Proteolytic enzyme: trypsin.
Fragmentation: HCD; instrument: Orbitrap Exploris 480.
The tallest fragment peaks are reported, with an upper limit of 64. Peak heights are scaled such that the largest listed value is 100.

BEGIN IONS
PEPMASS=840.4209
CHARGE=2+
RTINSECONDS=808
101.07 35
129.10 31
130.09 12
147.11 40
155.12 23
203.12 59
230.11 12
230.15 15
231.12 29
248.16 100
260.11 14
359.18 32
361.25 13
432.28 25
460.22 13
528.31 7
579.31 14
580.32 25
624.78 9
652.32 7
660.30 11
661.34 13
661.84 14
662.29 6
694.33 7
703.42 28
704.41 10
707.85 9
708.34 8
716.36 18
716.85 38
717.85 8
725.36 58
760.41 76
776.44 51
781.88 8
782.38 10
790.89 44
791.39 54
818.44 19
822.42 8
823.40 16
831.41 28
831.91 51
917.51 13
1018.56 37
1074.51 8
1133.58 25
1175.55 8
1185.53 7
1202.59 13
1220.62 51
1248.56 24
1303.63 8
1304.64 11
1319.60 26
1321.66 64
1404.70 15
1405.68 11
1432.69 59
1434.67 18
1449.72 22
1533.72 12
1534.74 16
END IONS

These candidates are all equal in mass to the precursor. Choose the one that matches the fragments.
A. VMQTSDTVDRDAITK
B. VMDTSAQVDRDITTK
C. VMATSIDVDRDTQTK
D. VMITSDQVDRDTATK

Candidate A, VMQTSDTVDRDAITK.

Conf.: confident, 99%
Peak annotations:
ion	m/z
Imm-Q	101.07
y1-H2O+	129.10
y1-NH3+	130.09
y1+	147.11
a2+	203.12
internal QT	230.11
y2-H2O+	230.15
b2+	231.12
y2+	248.16
internal MQ	260.11
b3+	359.18
y3+	361.25
y4+	432.28
b4+	460.22
b11++	624.78
y12-H2O++	652.32
b12++	660.30
y12++	661.34
y12++ iso1	661.84
b6+	662.29
y6+	703.42
b13-H2O++	707.85
b13-NH3++	708.34
y13-H2O++	716.36
b13++	716.85
y13++	725.36
y14-H2O++	781.88
y14-NH3++	782.38
y14++	790.89
y14++ iso1	791.39
y7+	818.44
parent-H2O++	831.41
parent-NH3++	831.91
y8+	917.51
y9+	1018.56
y10+	1133.58
y11-H2O+	1202.59
y11+	1220.62
b11+	1248.56
y12-H2O+	1303.63
y12-NH3+	1304.64
b12+	1319.60
y12+	1321.66
a13+	1404.70
b13+	1432.69
y13+	1449.72
b14+	1533.72